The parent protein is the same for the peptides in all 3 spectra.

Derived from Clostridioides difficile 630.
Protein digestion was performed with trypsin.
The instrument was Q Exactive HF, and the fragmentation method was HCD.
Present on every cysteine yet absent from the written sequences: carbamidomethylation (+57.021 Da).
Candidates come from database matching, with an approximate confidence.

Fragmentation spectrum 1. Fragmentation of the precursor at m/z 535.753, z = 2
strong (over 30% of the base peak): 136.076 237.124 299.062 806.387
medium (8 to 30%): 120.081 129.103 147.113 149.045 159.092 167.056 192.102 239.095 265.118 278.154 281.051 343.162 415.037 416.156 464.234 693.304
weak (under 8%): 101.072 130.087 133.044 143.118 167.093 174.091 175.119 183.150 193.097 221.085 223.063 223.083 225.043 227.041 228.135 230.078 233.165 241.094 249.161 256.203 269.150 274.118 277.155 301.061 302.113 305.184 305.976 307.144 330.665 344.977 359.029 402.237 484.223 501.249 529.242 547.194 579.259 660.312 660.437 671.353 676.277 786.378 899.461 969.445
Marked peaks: 237.124: a2, 806.387: y6, 136.076: imm(Y), 343.162: int. LND, 129.103: y1-H2O, 693.304: y5, 265.118: b2, 147.113: y1, 464.234: y3, 159.092: imm(W), 416.156: int. NDW, 278.154: y2, 130.087: y1-NH3, 579.259: y4, 529.242: int. LNDW, 249.161: int. YL-CO, 969.445: y7, 302.113: int. DW, 228.135: int. LN, 676.277: y5-NH3, 230.078: int. ND, 274.118: int. DW-CO, 547.194: int. NDWM, 277.155: int. YL
Rank 1: TYLNDWMK
Probability: 99%

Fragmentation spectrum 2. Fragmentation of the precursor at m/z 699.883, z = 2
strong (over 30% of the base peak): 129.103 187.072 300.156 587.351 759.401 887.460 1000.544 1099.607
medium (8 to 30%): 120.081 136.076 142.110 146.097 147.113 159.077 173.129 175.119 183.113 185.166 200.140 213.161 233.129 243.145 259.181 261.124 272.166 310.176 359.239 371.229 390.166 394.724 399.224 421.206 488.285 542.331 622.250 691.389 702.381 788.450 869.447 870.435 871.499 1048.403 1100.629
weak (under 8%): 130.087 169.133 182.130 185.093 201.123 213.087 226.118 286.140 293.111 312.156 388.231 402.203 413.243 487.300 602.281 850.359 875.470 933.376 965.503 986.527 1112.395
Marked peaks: 1000.544: y9, 300.156: b3, 759.401: y7, 887.460: y8, 1099.607: y10, 587.351: y5, 187.072: b2, 175.119: y1, 399.224: b4, 185.166: int. IV-CO, 870.435: y8-NH3, 213.161: int. IV, 359.239: y3, 869.447: y8-H2O, 159.077: a2, 702.381: y6, 371.229: a4, 488.285: y4, 413.243: int. VEAI
Rank 1: GEIVLQGDVEAIR
Probability: 99%

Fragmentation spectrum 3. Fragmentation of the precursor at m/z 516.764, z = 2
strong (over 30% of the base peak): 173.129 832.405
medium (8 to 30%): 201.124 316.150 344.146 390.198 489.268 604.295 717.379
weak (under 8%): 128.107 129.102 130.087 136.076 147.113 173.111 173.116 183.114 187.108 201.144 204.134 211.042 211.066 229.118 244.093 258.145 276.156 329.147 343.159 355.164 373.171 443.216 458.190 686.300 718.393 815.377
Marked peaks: 173.129: a2, 832.405: y7, 201.124: b2, 604.295: y5, 390.198: y3, 717.379: y6, 489.268: y4, 344.146: int. DID, 316.150: b3, 229.118: int. LD, 373.171: y3-NH3, 129.102: y1-H2O, 276.156: y2, 147.113: y1, 244.093: int. NE, 258.145: y2-H2O, 130.087: y1-NH3, 329.147: int. DVN, 443.216: int. DIDV, 815.377: y7-NH3, 458.190: int. DVNE, 183.114: b2-H2O, 343.159: int. VNE
Rank 1: SLDIDVNEK
Probability: 99%

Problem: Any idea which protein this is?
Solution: ABC-type transport system, multidrug-family ATP-binding protein (CD630_16180, Q186H3).

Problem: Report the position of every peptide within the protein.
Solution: TYLNDWMK (92-99), SLDIDVNEK (125-133), GEIVLQGDVEAIR (212-224).

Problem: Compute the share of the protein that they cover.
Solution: They account for 30 of the protein's 241 residues (12%).